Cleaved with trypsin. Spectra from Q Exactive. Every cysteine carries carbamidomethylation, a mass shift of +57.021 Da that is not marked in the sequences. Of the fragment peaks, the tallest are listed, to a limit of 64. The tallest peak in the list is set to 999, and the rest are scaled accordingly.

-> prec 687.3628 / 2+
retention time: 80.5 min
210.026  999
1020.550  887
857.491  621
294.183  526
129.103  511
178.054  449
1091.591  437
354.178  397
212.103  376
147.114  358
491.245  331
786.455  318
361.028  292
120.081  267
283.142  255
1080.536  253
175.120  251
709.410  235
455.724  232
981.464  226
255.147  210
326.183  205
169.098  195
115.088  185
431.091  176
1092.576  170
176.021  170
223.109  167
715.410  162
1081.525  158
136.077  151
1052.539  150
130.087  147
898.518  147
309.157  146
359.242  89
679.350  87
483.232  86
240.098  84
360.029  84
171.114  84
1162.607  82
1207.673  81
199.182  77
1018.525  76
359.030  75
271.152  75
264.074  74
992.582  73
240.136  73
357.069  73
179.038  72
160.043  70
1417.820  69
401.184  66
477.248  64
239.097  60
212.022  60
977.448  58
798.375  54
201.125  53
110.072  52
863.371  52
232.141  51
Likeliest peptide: GGPAAYAANIEAIR, confident, 99%
Modified residues: none
Elemental formula: C60H96N18O19
Precursor mass error: +0.8 ppm
Share of listed intensity explained: 35%
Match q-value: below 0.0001
Measured neutral mass: 1372.711 Da
Order taken from the database: G1-P3, N9-E11, A12-I13
Annotation: 175.120 = y1 | 359.242 = y3 | 715.410 = y6 | 786.455 = y7 | 857.491 = y8 | 1020.550 = y9 | 1091.591 = y10 | 1162.607 = y11 | 212.103 = b3 | 283.142 = b4 | 354.178 = b5 | 255.147 = a4 | 326.183 = a5 | 240.136 = internal-PAA | 136.077 = immonium Y